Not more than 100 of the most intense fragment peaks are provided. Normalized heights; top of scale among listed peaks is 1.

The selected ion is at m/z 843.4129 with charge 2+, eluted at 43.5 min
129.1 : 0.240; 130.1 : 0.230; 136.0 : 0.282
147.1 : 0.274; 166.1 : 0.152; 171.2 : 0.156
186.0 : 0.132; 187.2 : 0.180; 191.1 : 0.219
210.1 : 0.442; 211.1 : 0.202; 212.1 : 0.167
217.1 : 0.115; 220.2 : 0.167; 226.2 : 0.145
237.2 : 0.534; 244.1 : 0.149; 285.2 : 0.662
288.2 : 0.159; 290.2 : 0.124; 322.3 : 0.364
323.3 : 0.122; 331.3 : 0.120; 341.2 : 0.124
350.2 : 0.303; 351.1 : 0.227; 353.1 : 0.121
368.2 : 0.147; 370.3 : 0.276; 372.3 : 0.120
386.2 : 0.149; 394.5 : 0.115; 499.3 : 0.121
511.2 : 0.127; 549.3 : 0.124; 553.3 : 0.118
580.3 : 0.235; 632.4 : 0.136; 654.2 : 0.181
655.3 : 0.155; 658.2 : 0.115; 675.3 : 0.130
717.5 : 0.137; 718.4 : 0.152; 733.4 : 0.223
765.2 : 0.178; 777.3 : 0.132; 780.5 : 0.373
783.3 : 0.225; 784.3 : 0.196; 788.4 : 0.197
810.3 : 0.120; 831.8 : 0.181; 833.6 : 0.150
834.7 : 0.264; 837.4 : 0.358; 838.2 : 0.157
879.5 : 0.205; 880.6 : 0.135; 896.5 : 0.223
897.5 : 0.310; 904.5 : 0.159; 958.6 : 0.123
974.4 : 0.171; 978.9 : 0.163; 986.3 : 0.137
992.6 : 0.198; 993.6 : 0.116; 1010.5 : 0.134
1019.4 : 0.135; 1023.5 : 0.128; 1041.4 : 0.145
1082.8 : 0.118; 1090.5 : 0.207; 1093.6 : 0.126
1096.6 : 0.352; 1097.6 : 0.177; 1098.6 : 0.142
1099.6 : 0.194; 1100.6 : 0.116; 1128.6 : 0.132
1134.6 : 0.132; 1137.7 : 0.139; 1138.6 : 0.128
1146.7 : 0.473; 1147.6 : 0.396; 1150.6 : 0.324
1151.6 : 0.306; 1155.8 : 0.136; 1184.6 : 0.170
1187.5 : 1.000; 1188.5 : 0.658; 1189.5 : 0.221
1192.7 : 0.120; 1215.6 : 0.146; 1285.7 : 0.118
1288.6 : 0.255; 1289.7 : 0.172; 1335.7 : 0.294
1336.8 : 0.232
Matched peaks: y1 147.1, y5 675.3, y8 904.5, y9 1019.4, y10 1090.5, y11 1187.5, y12 1288.6, b2 171.2, b3 285.2, b5 499.3, y1-18 129.1, y3-18 331.3, a4 370.3, immonium Y 136.0, y11 isotope 1188.5, y12 isotope 1289.7
Peptide matches:
1. IGNITPADAGTYYCVK (confidence 0.99)
Calculated monoisotopic mass: 1684.8131 Da | Precursor mass error: -1.1 ppm | Backbone bonds with an ion: 9 of 15 | Source protein: Tyrosine-protein phosphatase non-receptor type substrate 1 (SIRPA, P78324) | Species: Homo sapiens | Stretches of unproven order: I1-G2, A9-T11, Y12-V15

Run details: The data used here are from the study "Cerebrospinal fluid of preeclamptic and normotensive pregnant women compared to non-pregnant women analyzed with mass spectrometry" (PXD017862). Biological source: Homo sapiens. Recorded for this sample: material: cerebrospinal fluid; clinical group: non-pregnant. The proteins underwent trypsin digestion. Spectra were recorded on Orbitrap Fusion Lumos using HCD fragmentation. Fragment tolerance: 0.5 m/z.